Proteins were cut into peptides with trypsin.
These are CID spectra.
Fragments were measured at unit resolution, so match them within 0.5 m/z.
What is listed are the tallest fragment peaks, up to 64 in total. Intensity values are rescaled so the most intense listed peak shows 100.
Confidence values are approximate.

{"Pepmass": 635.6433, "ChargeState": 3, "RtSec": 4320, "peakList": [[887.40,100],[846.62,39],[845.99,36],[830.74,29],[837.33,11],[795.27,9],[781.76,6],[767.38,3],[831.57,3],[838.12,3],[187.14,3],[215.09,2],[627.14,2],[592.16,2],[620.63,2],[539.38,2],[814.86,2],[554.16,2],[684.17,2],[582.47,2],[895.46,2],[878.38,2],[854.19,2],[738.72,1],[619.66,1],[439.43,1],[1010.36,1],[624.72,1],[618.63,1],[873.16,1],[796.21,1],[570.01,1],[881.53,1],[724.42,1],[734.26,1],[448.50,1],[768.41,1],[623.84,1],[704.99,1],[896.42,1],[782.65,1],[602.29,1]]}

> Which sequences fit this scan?
TLEDKFFEQEVNFMK - secure, 99%

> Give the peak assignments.
y13(2+) at 845.99, y13-H2O(2+) or y13-NH3(2+) at 837.33, y12(2+) at 781.76, y6 at 767.38, a2 at 187.14, b2 at 215.09, y6+i at 768.41

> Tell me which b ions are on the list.
b2.

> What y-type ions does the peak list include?
y6, y12 and y13.

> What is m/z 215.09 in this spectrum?
The peak at m/z 215.09 comes from b2, that is, the first 2 residues (TL), charge 1+.

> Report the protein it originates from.
V-type proton ATPase subunit (A0A8W8K2T6), residues 290 to 304; the same sequence is also encoded elsewhere (other genes: 3).